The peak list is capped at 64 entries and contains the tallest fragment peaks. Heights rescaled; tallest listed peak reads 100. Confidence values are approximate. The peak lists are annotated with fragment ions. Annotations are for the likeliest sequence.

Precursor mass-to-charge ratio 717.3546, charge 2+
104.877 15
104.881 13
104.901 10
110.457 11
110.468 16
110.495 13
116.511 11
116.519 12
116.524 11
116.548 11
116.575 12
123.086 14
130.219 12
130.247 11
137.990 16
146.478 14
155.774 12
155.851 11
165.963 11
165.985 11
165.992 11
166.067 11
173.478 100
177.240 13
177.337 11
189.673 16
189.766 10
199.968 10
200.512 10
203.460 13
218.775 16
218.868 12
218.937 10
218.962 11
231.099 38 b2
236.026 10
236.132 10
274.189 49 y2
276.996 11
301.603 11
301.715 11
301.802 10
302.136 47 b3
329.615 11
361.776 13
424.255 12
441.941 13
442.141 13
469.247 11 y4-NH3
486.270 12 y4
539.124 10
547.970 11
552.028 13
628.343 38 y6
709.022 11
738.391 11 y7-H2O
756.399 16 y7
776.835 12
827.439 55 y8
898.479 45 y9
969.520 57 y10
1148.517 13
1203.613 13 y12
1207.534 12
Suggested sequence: TEAYAAAQAAPDVR (high)
Chemical formula: C61H96N18O22
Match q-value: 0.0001
Protein: Negative regulator of flagellin synthesis (flgM, Q72EP6)
Location: 54-67

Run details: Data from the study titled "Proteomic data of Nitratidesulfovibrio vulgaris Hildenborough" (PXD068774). Species of origin: Nitratidesulfovibrio vulgaris str. Hildenborough. Proteins were subjected to digestion with trypsin. Instrument: Orbitrap Fusion, HCD.